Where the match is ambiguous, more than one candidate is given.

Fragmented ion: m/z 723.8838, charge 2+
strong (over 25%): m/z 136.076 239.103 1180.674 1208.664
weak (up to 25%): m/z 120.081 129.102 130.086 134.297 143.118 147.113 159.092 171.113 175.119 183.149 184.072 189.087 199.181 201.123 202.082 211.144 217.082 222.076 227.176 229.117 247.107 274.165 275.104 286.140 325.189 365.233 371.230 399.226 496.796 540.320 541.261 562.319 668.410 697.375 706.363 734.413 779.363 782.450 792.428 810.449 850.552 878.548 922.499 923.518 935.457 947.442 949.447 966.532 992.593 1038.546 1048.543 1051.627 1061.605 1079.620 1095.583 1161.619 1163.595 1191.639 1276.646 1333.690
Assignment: LGDILRPLNSEYG
ID confidence: secure, 99%
Formula: C64H103N17O21
Error: +1.1 ppm
Intensity explained: 74%
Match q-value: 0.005
Neutral mass: 1445.753 Da
Peptide ends: one end was not made by the enzyme
Fragment matches: [(136.076, "immonium Y"), (1208.664, "b11"), (239.103, "y2"), (1180.674, "a11"), (286.140, "b3"), (668.410, "b6"), (183.149, "internal PL-28"), (1048.543, "y9"), (992.593, "b9"), (201.123, "internal DI-28"), (1079.620, "b10"), (371.230, "a4"), (935.457, "y8"), (878.548, "b8"), (217.082, "internal SE"), (211.144, "internal PL"), (171.113, "b2"), (199.181, "internal IL-28"), (1333.690, "y12"), (229.117, "internal DI"), (399.226, "b4"), (325.189, "internal PLN"), (1051.627, "a10"), (540.320, "b10^2"), (1061.605, "b10-18"), (1191.639, "b11-17"), (143.118, "a2"), (202.082, "internal NS"), (1276.646, "y11"), (1161.619, "y10"), (227.176, "internal IL"), (779.363, "y7"), (184.072, "internal NS-18"), (850.552, "a8"), (189.087, "internal SE-28"), (496.796, "b9^2"), (541.261, "internal PLNSE")]

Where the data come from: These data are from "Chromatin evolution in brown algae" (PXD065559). Recorded for this sample: organism: Undaria pinnatifida; medium: Provasoli enriched seawater; extract: acid-extracted histones, in-gel trypsin digest; method: Orbitrap Astral, data-dependent acquisition. Proteins were cut into peptides with trypsin. The technique used to fragment the peptides was HCD.